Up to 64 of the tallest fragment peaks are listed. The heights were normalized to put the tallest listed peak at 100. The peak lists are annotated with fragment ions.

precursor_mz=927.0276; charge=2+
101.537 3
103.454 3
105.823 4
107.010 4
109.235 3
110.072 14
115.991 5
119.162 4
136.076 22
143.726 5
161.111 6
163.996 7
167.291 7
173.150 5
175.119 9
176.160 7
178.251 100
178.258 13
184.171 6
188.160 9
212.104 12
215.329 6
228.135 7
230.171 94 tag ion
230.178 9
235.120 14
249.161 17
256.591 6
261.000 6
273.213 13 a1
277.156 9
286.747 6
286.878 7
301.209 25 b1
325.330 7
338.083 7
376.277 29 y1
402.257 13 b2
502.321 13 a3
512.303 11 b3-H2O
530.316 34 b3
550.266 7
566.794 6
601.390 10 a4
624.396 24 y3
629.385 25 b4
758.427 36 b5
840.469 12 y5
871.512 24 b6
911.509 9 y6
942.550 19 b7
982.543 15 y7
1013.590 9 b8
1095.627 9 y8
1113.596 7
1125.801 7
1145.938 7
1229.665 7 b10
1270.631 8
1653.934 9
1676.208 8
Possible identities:
#1 [+229.1629]-ATQVELAATDTFK[+229.1629] (prob. 0.99)
Molecular formula: C77[13C]8H139N17[15N]2O26; Calculated monoisotopic mass: 1852.0348 Da; Intensity explained: 51%; Bonds covered: 10 of 12; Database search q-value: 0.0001; Protein match: Phosphate propanoyltransferase (Dhaf_4034, B8FT28); Location: 71-83; Measured neutral mass: 1852.041 Da; Order not fixed by the main ion series: T9-D10, T11-F12

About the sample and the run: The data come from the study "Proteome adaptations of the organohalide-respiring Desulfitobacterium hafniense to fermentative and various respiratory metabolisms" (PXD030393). Sample species: Desulfitobacterium hafniense DCB-2. Sample details: strain: DCB-2; material: cells; extract: OFF-Gel peptide fraction; fraction: 01. Proteolytic enzyme: trypsin. The instrument was Orbitrap Fusion Lumos, and the fragmentation method was HCD.